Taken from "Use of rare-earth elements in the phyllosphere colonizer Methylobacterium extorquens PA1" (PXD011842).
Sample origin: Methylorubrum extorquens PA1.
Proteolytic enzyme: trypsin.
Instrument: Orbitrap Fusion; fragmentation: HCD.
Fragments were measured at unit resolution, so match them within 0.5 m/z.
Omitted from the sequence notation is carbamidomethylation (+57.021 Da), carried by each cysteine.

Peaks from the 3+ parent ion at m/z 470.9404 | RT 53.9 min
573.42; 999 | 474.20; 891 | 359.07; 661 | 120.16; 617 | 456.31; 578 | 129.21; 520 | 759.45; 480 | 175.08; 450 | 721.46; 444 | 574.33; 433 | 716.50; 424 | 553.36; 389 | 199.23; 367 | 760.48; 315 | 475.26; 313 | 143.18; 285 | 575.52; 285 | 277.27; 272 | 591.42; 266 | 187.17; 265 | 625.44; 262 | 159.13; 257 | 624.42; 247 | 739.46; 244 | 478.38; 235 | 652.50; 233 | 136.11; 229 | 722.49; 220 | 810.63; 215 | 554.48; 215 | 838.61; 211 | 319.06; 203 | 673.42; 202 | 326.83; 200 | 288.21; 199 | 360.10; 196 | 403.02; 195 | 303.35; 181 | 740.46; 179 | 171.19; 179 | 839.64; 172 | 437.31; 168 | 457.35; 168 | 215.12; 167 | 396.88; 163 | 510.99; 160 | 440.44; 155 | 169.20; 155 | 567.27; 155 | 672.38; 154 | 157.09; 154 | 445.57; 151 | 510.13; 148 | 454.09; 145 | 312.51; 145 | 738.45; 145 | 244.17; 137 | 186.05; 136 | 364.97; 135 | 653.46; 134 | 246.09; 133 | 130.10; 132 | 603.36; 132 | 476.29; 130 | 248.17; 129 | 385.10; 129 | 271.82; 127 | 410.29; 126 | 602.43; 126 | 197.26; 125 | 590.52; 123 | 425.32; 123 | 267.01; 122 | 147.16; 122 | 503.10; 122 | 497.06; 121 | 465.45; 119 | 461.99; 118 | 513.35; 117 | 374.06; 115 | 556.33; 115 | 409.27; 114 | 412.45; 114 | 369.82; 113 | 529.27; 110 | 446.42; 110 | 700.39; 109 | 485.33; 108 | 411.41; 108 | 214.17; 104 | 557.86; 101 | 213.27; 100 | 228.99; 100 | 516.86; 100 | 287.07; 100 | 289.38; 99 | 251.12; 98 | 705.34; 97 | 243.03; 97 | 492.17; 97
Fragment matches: 175.08 (y1 +R), 246.09 (y2 +A), 359.07 (y3 +L), 474.20 (y4 +D), 573.42 (y5 +V), 672.38 (y6 +V), 759.45 (y7 +S), 478.38 (y9++ +PV), 214.17 (b2 +GR), 456.31 (b4 +LE), 553.36 (b5 +P), 652.50 (b6 +V), 326.83 (b6++), 739.46 (b7 +S), 838.61 (b8 +V), 157.09 (y1-H2O), 556.33 (y5-NH3), 721.46 (b7-H2O), 360.10 (y3 M+1), 457.35 (b4 M+1), 475.26 (y4 M+1), 574.33 (y5 M+1), 722.49 (b7-H2O M+1)
ID: GRLEPVSVVDLAR (0.99)
Modifications: none; Calculated monoisotopic mass: 1409.7991 Da; Share of listed intensity explained: 38%; Backbone bonds with an ion: 10 of 12; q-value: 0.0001